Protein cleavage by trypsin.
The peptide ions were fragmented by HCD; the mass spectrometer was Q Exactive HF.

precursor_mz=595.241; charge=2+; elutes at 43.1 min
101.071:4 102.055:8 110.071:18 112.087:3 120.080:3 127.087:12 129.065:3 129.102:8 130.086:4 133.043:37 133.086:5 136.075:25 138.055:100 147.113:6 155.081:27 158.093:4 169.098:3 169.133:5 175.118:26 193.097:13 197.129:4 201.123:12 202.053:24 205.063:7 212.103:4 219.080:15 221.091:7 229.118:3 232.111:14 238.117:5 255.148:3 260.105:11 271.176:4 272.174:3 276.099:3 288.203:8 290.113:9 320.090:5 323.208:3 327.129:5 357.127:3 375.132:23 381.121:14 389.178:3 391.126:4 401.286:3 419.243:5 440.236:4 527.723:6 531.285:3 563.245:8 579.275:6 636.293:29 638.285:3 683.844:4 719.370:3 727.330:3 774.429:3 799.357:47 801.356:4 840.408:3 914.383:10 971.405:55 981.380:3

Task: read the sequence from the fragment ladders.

Taking the precursor at m/z 595.241 with its charge of 2+, we get a neutral mass of 1188.467 Da.

y-ion ladder, read starting at the C-terminus, from H2O plus a proton (19.018):
y1 175.118: +156.100 = R
y2 288.203: +113.085 = L/I
y3 419.243: +131.040 = M
y4 579.275: +160.032 = C(+57.02)
y5 636.293: +57.018 = G
y6 799.357: +163.064 = Y
y7 914.383: +115.026 = D
y8 971.405: +57.022 = G
From the final y ion to the full peptide (MH+): 218.07 = tentatively A + M(+15.99), or M + S, order unknown

b ions in order from the N-terminus, measured from a proton (1.007):
b2 219.080: +218.073 = tentatively A + M(+15.99), or M + S, order unknown
b3 276.099: +57.019 = G
b4 391.126: +115.027 = D

So far the sequence reads [218.073]GDYGC[Carbamidomethyl]MLR, with masses in place of the unread parts. L stands for leucine or isoleucine, which have the same mass.

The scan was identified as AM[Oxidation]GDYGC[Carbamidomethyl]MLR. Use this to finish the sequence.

The gap of 218.073 is AM[Oxidation], calculated 218.073.
Calculated mass 1188.473 Da; observed 1188.467 Da.

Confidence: 99%
Labelled peaks:
112.087 immonium R-17
133.043 immonium C(cam)
136.075 immonium Y
155.081 b2-64
158.093 y1-17
175.118 y1
212.103 b3-64
219.080 b2
271.176 y2-17
276.099 b3
288.203 y2
320.090 M[Oxidation]GD internal
327.129 b4-64
381.121 YGC[Carbamidomethyl] internal
391.126 b4
419.243 y3
563.245 prec-64^2+
579.275 y4
636.293 y5
799.357 y6
914.383 y7
971.405 y8